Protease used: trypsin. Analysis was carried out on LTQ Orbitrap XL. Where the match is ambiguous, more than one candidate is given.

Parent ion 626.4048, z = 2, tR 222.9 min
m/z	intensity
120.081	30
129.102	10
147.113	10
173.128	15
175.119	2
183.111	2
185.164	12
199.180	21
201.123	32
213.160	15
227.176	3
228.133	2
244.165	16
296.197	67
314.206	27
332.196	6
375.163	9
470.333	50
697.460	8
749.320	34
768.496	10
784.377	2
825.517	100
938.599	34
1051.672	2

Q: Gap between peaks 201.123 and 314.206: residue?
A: The interval measures 113.083 and matches leucine or isoleucine (L/I), residue mass 113.084.

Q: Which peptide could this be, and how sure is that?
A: LSLLGANLPLLK, almost certain, 99%

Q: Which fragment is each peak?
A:
147.113: y1
470.333: y4
697.460: y6
768.496: y7
825.517: y8
938.599: y9
201.123: b2
314.206: b3
129.102: y1-H2O
183.111: b2-H2O
296.197: b3-H2O
173.128: a2
199.180: LL-CO internal
227.176: LL internal
228.133: NL internal

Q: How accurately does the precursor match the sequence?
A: Expected m/z 626.4054; deviation -0.9 ppm.

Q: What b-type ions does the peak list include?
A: b2 and b3.

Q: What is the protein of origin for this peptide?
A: Glutamate--cysteine ligase (gshA, Q88R90), residues 9 to 20.

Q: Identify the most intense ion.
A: The peak at m/z 825.517 belongs to y8, i.e. the last 8 residues (GANLPLLK), charge 1+.